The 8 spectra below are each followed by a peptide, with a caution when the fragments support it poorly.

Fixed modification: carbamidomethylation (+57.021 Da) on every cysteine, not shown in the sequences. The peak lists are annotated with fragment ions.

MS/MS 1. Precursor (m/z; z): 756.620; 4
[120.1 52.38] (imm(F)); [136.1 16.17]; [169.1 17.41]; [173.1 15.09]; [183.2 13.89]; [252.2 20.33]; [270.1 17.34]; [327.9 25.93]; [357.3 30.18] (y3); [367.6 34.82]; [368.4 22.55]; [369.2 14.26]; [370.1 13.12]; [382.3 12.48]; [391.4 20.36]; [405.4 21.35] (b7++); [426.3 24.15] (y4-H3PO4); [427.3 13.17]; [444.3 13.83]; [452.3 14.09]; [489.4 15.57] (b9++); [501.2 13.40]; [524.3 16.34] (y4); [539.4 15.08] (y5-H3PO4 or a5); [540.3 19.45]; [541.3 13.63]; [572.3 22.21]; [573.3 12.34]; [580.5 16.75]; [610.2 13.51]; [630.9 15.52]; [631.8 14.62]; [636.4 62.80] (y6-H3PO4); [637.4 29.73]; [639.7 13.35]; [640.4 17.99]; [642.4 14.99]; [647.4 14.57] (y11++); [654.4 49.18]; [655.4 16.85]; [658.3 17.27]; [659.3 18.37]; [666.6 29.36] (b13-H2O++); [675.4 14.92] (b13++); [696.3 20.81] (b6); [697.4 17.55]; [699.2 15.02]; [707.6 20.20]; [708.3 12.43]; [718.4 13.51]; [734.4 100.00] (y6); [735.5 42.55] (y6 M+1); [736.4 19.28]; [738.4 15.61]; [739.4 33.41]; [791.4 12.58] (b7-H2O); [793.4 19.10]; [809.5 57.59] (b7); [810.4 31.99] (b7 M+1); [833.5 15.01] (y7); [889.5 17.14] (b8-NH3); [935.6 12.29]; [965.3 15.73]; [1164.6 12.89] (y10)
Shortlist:
* HKSDVEIPATVTAFSFEDDTVPLS(ph)PLK 98%
Calculated mass: 3022.4577 Da
Backbone bonds with an ion: 10 of 26
Protein: Gamma-adducin (ADD3, Q9UEY8)
Residues: 400-426
Neutral mass: 3022.451 Da

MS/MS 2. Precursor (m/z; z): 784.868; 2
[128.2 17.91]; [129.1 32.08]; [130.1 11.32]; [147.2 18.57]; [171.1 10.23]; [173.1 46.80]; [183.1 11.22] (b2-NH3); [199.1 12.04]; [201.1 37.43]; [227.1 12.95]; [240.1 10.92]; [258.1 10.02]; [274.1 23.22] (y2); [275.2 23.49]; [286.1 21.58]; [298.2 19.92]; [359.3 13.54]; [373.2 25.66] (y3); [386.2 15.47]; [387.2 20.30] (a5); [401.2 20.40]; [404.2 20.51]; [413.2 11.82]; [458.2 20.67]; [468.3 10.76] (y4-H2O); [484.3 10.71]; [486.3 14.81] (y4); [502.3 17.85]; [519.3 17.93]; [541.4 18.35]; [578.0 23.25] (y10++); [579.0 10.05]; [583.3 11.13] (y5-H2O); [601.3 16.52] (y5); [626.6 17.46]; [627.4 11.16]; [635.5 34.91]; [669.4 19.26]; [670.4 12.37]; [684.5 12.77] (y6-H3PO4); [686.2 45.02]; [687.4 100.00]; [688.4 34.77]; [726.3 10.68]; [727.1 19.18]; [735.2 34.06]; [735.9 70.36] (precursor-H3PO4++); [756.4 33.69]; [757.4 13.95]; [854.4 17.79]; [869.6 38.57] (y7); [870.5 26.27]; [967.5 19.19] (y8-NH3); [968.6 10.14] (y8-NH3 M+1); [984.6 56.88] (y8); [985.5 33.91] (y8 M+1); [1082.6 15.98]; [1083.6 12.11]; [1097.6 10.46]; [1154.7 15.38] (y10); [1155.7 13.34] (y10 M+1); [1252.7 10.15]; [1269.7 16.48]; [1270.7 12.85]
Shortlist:
* QAASGIGDST(ph)DLVVR 80%
* QAASGIGDS(ph)TDLVVR 10%
Neutral mass: 1567.721 Da

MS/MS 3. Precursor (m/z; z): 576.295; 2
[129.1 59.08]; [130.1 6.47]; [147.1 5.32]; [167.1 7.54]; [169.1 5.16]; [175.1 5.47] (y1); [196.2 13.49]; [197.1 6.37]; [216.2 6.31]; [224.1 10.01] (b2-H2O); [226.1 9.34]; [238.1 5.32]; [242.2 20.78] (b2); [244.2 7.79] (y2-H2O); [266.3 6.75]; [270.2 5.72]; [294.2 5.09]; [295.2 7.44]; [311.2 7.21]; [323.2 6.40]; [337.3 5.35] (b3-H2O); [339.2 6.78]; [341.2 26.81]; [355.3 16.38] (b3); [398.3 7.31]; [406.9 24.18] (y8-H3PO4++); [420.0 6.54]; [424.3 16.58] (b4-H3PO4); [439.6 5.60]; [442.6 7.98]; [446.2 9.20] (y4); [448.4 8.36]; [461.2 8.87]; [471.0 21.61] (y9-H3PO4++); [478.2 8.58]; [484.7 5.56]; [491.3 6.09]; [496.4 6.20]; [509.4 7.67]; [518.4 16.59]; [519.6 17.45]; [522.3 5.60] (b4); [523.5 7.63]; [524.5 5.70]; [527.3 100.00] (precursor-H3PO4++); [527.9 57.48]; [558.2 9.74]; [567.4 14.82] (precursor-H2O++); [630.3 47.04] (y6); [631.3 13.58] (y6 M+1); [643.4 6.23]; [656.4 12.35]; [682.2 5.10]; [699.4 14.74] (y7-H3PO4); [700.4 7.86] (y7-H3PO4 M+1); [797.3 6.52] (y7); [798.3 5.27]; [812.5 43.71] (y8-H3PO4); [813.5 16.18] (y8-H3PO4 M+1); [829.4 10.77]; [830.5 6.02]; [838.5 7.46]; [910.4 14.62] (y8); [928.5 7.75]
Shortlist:
* LKLS(ph)PSPSSR 98%
Calculated mass: 1150.5747 Da
Backbone bonds with an ion: 5 of 9
Neutral mass: 1150.575 Da

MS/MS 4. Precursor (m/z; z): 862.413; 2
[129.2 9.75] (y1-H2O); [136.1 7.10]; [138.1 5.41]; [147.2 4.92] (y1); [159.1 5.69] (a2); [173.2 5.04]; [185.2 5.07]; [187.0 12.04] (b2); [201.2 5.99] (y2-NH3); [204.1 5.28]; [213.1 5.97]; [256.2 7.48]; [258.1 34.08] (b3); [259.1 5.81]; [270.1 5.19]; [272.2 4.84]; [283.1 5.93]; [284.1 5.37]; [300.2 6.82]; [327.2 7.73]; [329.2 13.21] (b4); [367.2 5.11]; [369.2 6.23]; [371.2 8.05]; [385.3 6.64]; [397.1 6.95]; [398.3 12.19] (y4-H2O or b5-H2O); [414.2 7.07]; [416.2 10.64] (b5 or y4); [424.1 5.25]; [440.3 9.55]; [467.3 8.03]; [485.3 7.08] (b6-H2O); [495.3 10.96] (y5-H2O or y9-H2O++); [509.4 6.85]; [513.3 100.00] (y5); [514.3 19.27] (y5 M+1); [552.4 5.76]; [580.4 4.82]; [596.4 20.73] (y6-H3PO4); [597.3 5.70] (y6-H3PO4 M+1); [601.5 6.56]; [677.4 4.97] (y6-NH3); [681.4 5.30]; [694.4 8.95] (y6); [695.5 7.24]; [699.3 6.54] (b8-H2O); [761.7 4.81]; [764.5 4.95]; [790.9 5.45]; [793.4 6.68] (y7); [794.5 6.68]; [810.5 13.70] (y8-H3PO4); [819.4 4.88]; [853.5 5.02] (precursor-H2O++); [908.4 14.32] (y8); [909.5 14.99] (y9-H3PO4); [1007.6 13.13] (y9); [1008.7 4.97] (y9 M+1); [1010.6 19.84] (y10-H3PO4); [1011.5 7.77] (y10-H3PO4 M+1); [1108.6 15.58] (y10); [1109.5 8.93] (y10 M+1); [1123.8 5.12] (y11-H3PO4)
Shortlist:
* ADAASSLTVDVT(ph)PPTAK 98%
Calculated mass: 1722.8077 Da
Backbone bonds with an ion: 10 of 16
Protein: Golgi reassembly-stacking protein 2 (GORASP2, Q9H8Y8)
Residues: 404-420
Neutral mass: 1722.811 Da

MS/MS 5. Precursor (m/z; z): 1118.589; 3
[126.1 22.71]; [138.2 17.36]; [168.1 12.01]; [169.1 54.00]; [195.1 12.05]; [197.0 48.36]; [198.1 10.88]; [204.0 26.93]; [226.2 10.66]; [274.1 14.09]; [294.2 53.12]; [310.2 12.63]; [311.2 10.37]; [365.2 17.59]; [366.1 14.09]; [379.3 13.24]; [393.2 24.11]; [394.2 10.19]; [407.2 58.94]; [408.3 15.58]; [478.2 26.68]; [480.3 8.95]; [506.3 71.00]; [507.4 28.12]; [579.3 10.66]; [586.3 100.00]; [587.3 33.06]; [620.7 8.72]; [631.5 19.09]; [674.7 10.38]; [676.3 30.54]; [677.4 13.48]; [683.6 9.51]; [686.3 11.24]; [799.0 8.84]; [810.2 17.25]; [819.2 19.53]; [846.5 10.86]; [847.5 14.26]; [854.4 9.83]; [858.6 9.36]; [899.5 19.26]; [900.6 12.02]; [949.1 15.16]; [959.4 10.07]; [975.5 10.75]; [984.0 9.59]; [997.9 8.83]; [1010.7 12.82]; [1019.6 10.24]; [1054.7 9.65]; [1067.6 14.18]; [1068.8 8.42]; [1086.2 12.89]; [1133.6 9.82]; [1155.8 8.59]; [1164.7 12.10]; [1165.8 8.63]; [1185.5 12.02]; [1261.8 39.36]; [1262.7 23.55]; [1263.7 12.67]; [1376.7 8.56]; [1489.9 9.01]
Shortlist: no peptide assigned
Neutral mass: 3352.745 Da

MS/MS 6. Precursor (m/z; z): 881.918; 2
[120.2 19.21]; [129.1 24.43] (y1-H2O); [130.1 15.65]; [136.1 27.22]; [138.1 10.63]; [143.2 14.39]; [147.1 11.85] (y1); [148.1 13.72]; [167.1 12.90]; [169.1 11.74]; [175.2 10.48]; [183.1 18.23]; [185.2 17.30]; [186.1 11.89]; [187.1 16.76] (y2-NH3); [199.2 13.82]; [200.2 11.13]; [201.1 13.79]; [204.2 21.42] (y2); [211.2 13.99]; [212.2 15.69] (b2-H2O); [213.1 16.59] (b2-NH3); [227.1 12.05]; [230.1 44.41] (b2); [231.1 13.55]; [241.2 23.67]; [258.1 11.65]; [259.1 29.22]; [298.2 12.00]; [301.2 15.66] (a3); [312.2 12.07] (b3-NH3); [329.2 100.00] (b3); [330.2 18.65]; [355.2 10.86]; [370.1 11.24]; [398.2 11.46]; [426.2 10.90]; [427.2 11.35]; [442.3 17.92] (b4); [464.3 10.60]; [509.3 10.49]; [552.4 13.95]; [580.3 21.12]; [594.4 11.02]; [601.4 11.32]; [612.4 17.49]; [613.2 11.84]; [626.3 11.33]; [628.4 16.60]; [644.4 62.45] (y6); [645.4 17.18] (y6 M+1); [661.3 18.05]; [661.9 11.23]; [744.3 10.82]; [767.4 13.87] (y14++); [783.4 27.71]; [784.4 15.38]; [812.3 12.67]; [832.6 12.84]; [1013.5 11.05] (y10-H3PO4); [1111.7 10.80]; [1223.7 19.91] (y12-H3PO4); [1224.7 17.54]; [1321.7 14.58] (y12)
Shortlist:
* NDVLPLSNS(ph)VPEDVGK 90%
* NDVLPLS(ph)NSVPEDVGK 10%
Calculated mass: 1761.8186 Da
Backbone bonds with an ion: 6 of 15
Protein: Small glutamine-rich tetratricopeptide repeat-containing protein beta (SGTB, Q96EQ0)
Residues: 69-84
Neutral mass: 1761.821 Da

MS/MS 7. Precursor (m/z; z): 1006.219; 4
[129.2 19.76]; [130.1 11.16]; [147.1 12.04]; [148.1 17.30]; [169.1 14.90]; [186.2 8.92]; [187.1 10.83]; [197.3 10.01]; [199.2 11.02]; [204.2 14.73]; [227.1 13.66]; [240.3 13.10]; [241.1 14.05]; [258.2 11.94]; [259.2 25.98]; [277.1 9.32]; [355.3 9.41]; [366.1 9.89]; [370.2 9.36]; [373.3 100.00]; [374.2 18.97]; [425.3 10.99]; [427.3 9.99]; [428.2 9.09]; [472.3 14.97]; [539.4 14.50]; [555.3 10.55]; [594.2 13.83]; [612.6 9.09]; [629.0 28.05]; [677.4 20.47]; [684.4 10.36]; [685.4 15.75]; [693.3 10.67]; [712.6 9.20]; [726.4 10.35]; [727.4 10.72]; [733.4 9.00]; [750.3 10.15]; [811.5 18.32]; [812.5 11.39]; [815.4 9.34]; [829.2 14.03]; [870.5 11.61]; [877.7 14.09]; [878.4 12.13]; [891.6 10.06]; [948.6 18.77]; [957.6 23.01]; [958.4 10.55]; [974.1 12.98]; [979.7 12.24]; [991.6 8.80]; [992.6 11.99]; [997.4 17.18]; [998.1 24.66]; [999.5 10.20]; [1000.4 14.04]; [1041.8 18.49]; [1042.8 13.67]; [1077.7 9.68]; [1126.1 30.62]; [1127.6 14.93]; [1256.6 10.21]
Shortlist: unknown
Neutral mass: 4020.847 Da

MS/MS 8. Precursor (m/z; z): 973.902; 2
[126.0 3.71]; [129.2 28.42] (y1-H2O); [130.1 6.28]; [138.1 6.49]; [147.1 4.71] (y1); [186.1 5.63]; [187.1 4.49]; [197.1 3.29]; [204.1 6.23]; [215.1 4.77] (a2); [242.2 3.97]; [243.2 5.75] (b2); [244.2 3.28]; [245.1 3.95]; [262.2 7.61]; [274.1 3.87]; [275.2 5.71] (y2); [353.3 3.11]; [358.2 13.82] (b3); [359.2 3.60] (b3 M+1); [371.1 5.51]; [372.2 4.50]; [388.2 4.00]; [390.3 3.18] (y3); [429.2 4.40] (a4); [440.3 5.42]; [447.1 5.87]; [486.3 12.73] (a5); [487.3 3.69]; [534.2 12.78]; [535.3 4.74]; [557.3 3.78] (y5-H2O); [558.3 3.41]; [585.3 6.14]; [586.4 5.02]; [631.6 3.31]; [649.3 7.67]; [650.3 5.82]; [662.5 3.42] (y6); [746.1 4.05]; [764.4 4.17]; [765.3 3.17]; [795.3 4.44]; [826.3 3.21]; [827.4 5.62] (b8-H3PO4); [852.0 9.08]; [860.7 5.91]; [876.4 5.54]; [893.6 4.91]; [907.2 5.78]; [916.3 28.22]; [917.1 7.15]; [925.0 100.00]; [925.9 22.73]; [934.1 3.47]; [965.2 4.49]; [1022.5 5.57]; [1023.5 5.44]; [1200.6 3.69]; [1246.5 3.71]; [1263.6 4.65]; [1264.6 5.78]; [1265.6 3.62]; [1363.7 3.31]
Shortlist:
* IEDVGS(ph)DEEDDSGKDKK via the M+1 peak 90%
Calculated mass: 1944.7837 Da
Backbone bonds with an ion: 6 of 16
Neutral mass: 1945.789 Da (M+1 peak)

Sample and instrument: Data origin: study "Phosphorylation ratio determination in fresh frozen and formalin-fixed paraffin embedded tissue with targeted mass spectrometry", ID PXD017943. The sample material stems from Homo sapiens. Instrument = Orbitrap Fusion Lumos. The fragment scans are low resolution (about ±0.5 m/z).